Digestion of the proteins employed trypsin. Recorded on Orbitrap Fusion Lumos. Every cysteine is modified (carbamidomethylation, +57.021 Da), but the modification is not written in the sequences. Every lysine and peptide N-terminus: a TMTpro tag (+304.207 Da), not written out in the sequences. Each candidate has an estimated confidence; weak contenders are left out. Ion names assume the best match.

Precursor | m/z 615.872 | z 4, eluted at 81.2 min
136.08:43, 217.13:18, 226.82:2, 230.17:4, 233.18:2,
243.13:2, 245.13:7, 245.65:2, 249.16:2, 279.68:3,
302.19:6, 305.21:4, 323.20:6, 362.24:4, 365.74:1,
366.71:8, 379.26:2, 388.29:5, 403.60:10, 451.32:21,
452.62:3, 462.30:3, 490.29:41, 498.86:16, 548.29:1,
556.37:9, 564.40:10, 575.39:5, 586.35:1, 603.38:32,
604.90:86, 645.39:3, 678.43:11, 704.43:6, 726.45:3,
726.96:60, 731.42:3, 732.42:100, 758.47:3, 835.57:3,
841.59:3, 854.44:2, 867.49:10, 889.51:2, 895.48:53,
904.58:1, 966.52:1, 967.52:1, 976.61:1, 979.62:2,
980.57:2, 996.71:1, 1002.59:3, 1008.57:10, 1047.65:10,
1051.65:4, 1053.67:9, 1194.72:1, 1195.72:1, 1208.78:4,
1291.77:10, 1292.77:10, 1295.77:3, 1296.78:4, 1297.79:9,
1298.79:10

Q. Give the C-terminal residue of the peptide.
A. Residue: lysine (K).

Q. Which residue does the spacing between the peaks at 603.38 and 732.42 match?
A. A residue mass of 129.04, that of glutamate (E), matches the observed gap of 129.04.

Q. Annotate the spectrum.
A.
mz,ion
451.32,y1+ +K
564.40,y2+ +L
996.71,y3+ +K
498.86,y3++
556.37,y4++ +D
1208.78,y5+ +P
604.90,y5++
403.60,y5+++
678.43,y6++ +F
452.62,y6+++
726.96,y7++ +P
362.24,b1+ +G
490.29,b2+ +Q
603.38,b3+ +I
732.42,b4+ +E
895.48,b5+ +Y
1008.57,b6+ +I
586.35,b3-NH3+
462.30,a2+
575.39,a3+
704.43,a4+
867.49,a5+
980.57,a6+
217.13,internal PF-CO
243.13,internal IE
245.13,internal PF
645.39,internal PDK
758.47,internal PDKL
889.51,internal PFPDK
1002.59,internal PFPDKL
136.08,immonium Y
305.21,tag ion

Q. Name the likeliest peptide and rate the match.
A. GQIEYIPFPDKLK
P(correct): 99%
Other contenders: n/a

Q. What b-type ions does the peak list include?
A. b1, b2, b3, b4, b5 and b6.

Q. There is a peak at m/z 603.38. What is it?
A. That's b3+ at m/z 603.38, in other words the first 3 residues (GQI), charge 1+.

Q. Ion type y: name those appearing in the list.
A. y1, y2, y3, y4, y5, y6 and y7.